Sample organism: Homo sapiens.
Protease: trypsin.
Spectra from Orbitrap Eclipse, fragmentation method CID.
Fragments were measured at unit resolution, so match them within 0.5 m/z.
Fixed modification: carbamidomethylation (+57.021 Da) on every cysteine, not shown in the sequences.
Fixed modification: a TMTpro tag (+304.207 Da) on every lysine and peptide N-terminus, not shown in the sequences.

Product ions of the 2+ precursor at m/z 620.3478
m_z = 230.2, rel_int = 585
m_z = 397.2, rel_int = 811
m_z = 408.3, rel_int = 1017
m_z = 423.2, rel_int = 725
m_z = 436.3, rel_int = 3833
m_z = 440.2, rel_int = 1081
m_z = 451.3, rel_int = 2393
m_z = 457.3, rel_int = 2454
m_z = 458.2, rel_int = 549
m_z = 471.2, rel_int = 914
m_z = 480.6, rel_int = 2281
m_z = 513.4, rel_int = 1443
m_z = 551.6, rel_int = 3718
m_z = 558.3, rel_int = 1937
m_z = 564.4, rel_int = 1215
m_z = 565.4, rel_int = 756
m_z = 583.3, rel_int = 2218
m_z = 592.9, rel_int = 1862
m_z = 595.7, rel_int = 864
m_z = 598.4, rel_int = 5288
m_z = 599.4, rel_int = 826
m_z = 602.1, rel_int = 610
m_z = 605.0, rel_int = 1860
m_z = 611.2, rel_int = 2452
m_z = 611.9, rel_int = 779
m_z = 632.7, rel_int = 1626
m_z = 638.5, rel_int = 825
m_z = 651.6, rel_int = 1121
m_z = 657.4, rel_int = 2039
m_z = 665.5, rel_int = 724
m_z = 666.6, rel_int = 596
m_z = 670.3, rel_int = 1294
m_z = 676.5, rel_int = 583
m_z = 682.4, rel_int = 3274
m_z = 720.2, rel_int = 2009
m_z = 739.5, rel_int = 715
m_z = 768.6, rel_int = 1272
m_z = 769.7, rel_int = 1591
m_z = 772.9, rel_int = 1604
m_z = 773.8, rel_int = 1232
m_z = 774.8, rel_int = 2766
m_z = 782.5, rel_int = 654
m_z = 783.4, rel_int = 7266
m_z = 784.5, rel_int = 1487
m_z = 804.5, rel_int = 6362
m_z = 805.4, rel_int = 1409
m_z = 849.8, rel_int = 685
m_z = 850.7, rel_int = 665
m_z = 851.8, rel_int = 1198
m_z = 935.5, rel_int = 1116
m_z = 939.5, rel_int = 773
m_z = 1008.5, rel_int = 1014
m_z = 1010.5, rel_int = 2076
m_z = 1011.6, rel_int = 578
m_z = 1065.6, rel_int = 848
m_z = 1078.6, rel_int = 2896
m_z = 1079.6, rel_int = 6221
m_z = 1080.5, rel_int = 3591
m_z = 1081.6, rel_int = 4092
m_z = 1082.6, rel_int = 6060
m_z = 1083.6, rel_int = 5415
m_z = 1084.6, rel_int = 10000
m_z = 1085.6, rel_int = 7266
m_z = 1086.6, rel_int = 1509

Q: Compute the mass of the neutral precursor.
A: Multiplying (m/z − 1.00728) by 2 gives a neutral mass of 1238.681 Da.

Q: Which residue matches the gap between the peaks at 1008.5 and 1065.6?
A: A residue mass of 57.0, that of glycine (G), matches the observed gap of 57.1.

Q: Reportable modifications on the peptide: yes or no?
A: No modifications to list.

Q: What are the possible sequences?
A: MFVTPGAGR
Certainty: near certain, 99%

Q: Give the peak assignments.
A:
408.3,a1
436.3,b1
457.3,y5
458.2,y5 isotope
558.3,y6
583.3,b2
611.2,precursor-H2O++
657.4,y7
665.5,b3-NH3
682.4,b3
783.4,b4
784.5,b4 isotope
804.5,y8
805.4,y8 isotope
1008.5,b7
1065.6,b8

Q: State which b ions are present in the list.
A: b1, b2, b3, b4, b7 and b8.

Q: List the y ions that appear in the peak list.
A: y5, y6, y7 and y8.